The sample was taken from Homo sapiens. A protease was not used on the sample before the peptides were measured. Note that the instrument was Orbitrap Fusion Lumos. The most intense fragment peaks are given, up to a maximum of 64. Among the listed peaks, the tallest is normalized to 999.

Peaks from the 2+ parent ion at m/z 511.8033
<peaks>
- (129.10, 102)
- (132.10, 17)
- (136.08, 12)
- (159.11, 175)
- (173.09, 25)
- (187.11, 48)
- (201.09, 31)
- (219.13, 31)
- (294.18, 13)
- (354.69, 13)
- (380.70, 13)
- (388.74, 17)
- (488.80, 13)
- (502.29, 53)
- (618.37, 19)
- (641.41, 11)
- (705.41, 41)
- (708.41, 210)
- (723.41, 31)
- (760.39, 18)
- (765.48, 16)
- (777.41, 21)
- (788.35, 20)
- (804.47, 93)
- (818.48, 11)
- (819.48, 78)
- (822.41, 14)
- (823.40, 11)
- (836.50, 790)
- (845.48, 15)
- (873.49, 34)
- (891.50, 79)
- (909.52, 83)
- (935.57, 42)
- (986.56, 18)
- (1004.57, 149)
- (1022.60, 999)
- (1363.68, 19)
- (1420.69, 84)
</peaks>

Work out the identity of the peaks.
y1 at 132.10 | imm(Y) at 136.08 | a2 at 159.11 | b2 at 187.11 | y2 at 219.13 | b6 at 641.41 | y6 at 708.41 | b7 at 804.47 | y7-H2O at 818.48 | y7 at 836.50 | b8-H2O at 873.49 | b8 at 891.50 | y8 at 935.57 | prec at 1022.60

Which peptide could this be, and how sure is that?
SVKGRIYSI
Confidence: 99%

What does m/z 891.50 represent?
At m/z 891.50 the ion is b8, which denotes the first 8 residues (SVKGRIYS), charge 1+.

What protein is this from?
Dual specificity protein kinase TTK (TTK, P33981), residues 519 to 527.

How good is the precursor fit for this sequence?
The mass error is 0.0 ppm, as the calculated m/z is 511.8033.

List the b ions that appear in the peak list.
b2, b6, b7 and b8.